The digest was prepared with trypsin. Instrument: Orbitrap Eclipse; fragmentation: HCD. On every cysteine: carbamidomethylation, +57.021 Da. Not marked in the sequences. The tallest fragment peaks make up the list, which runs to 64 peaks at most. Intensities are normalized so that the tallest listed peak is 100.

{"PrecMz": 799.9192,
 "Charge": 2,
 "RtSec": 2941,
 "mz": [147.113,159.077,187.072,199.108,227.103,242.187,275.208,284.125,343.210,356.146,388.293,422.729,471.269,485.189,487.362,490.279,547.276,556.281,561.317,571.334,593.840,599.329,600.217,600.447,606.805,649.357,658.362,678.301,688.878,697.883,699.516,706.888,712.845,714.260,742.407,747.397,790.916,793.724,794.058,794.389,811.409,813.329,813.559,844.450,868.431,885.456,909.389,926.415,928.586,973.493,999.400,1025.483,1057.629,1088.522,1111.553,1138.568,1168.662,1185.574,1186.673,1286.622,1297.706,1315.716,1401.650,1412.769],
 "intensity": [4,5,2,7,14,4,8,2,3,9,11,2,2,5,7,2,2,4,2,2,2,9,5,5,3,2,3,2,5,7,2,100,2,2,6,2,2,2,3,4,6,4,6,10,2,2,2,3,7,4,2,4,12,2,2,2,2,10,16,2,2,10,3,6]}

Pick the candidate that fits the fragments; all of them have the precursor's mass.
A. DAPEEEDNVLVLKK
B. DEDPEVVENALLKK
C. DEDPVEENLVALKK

DAPEEEDNVLVLKK, labeled A.

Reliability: secure, 99%
Annotation: y1 = 147.113, y2 = 275.208, y3 = 388.293, y4 = 487.362, y5 = 600.447, y6 = 699.516, y7 = 813.559, y8 = 928.586, y9 = 1057.629, y10 = 1186.673, y10++ = 593.840, y11 = 1315.716, y11++ = 658.362, y12 = 1412.769, y12++ = 706.888, y13++ = 742.407, b2 = 187.072, b3 = 284.125, b9 = 999.400, y10-H2O = 1168.662, y11-H2O = 1297.706, y11-H2O++ = 649.357, y12-H2O++ = 697.883, a2 = 159.077, precursor-H2O++ = 790.916, internal-PE-CO = 199.108, internal-PE = 227.103, internal-LK = 242.187, internal-PEE = 356.146, internal-PEEE = 485.189, internal-PEEED = 600.217, internal-PEEEDN = 714.260